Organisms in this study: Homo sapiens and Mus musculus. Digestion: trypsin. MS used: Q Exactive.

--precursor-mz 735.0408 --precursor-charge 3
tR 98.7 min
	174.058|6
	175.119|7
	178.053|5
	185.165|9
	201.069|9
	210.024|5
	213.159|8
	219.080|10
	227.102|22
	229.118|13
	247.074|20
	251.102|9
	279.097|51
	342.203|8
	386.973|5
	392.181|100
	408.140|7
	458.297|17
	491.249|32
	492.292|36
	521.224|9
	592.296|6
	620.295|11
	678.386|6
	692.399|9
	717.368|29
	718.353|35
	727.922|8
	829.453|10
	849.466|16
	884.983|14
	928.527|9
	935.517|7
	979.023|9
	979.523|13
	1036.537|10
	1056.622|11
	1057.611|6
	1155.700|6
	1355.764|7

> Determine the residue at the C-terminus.
Lysine [K].

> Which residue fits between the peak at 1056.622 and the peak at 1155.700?
With a residue mass of 99.068, valine (V) matches the gap of 99.078.

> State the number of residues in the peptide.
The peptide has 20 residues.

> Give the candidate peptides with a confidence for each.
MDSTANEVEAVKVHSFPTLK
Certainty: 99%

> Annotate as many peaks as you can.
b2 = 247.07, y4 = 458.30, y15²⁺ = 849.47, y16²⁺ = 884.98, y18²⁺ isotope = 979.52, y9 = 1056.62, y7 = 829.45, a2 = 219.08, y19²⁺ = 1036.54, y8 = 928.53, y18²⁺ = 979.02, y6 = 692.40, y13²⁺ = 727.92, y12 = 1355.76, y17²⁺ = 935.52, y12²⁺ = 678.39, y10 = 1155.70

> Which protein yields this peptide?
Protein disulfide-isomerase (P4HB, P07237, Homo sapiens), residues 425 to 444 (shared; other genes: 1).

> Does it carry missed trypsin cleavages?
No cut occurred after K12, so the count is 1.

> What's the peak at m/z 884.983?
The peak at m/z 884.983 is y16²⁺: the last 16 residues (ANEVEAVKVHSFPTLK), charge 2+.